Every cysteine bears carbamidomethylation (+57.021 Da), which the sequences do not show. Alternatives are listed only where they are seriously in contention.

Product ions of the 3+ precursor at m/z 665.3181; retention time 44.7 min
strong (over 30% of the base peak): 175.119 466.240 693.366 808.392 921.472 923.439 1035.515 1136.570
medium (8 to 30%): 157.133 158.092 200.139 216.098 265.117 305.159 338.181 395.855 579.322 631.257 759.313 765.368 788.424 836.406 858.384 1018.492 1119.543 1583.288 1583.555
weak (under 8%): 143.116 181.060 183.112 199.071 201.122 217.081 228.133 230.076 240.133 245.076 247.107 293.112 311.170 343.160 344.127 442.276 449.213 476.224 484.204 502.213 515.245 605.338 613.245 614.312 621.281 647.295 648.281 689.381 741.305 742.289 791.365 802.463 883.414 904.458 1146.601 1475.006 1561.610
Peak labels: 158.092 = y1-NH3, 175.119 = y1, 183.112 = int. VT-H2O, 200.139 = int. QV-CO, 201.122 = int. VT, 216.098 = int. TN, 217.081 = a2, 228.133 = int. QV, 230.076 = int. DN, 245.076 = b2, 338.181 = y2, 343.160 = int. NLD, 449.213 = y3-NH3, 466.240 = y3, 484.204 = b4-H2O, 502.213 = b4, 515.245 = int. KEEQ, 579.322 = y4, 613.245 = b5-H2O, 631.257 = b5, 693.366 = y5, 741.305 = b6-H2O, 742.289 = b6-NH3, 759.313 = b6, 791.365 = y6-NH3, 808.392 = y6, 858.384 = b7, 904.458 = y7-NH3, 921.472 = y7, 1018.492 = y8-NH3, 1035.515 = y8, 1119.543 = y9-NH3, 1136.570 = y9
Sequence: DEKEEQVTNLDNIQYR
Conf.: 0.99
Elemental formula: C83H132N24O33; Mass error: -3.2 ppm; Cleavages seen: 13 of 15; Residues whose order the peaks leave open: D1-E2, K3-E4

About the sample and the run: Taxonomy: Schistosoma mansoni. The sample: material: esophageal fragment of adult worm; time: adult, 45 days after mouse infection. The digest was prepared with trypsin. These spectra were measured on Q Exactive HF.